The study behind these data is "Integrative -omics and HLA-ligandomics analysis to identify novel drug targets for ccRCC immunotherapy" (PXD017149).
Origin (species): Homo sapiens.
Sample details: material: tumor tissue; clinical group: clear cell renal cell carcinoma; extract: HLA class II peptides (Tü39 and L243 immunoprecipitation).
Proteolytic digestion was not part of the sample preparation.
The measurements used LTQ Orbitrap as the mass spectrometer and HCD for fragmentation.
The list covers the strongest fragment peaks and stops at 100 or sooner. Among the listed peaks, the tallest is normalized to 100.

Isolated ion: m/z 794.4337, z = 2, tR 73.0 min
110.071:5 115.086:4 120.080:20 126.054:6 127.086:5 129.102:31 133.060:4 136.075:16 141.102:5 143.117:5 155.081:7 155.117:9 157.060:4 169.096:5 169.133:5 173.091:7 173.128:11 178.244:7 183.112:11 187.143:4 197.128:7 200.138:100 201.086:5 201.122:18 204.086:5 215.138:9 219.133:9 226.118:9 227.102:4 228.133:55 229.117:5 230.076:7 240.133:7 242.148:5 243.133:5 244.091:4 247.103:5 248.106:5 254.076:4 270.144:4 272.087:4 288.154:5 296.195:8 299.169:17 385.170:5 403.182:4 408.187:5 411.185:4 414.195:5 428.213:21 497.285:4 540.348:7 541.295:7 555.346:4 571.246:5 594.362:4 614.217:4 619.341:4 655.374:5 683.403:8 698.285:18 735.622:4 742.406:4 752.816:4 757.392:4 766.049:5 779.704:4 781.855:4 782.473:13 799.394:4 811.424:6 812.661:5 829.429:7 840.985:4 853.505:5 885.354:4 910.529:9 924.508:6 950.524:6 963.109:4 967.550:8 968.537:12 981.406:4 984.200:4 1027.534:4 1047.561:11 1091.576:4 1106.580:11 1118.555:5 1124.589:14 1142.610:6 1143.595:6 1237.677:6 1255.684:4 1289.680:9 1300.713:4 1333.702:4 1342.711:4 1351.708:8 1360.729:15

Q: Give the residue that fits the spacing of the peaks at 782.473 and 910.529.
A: Gap of 128.056 observed, consistent with residue mass 128.059 for glutamine (Q).

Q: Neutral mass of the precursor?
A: 1586.853 Da, calculated as (m/z − 1.00728) × 2.

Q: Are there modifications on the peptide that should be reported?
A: The answer is no.

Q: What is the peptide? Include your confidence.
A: NIAEIKIQGLDSSLS (0.99)

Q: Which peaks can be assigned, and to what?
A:
200.138	a2
201.122	y2-H2O
219.133	y2
228.133	b2
288.154	y3-H2O
299.169	b3
403.182	LDSS internal
411.185	b4-NH3
414.195	QGLD internal
428.213	b4
541.295	b5
782.473	b7
910.529	b8
950.524	b9-NH3
967.550	b9
1047.561	y10
1289.680	y12
1342.711	y13-H2O
1351.708	b13-H2O
1360.729	y13

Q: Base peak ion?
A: m/z 200.138 is identified as a2, representing the first 2 residues (NI), charge 1+, minus CO.